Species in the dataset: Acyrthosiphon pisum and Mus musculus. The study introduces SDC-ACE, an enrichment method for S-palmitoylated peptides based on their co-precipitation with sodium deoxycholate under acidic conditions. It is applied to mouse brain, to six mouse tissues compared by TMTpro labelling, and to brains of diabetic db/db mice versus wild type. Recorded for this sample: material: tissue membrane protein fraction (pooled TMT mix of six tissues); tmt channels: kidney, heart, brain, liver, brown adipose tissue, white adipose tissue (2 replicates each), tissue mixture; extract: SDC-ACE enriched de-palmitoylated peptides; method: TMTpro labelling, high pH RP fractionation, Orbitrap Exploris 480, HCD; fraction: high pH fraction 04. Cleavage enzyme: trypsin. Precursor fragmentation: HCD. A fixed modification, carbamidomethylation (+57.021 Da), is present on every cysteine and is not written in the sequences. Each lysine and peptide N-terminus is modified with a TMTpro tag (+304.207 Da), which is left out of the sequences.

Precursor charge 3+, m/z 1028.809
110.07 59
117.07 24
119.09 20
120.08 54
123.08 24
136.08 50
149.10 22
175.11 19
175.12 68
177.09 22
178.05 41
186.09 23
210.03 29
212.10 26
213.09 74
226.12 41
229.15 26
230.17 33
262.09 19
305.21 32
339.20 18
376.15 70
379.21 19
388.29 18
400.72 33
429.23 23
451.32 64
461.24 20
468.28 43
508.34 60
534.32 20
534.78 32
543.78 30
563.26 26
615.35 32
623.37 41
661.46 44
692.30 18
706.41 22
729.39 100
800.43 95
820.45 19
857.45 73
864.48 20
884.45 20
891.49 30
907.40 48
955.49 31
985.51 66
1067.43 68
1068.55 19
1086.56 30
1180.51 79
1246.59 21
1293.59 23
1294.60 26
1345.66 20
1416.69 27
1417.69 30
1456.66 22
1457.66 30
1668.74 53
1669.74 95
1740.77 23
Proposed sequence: YFNAGQTCVAPDYILCSQEMQER
Reliability: secure
Modifications: only the fixed ones
Theoretical neutral mass: 3083.4112 Da
Intensity explained: 60%
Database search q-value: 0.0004
What each peak is:
* 729.39 = b3
* 800.43 = b4
* 1669.74 = y13 13C
* 1180.51 = y9
* 213.09 = int. PD
* 857.45 = b5
* 376.15 = int. PDY
* 1067.43 = y8
* 175.12 = y1
* 985.51 = b6
* 120.08 = Imm-F
* 1668.74 = y13
* 136.08 = Imm-Y
* 907.40 = y7
* 468.28 = b1
* 305.21 = whole tag
* 615.35 = b2
* 1417.69 = b10 13C
* 1457.66 = y11 13C
* 1086.56 = b7
* 1416.69 = b10
* 1294.60 = y10 13C
* 563.26 = y4
* 186.09 = int. NA
* 1293.59 = y10
* 1456.66 = y11
* 1246.59 = b8
* 1345.66 = b9
* 262.09 = int. TC
* 1068.55 = b7-H2O
* 692.30 = y5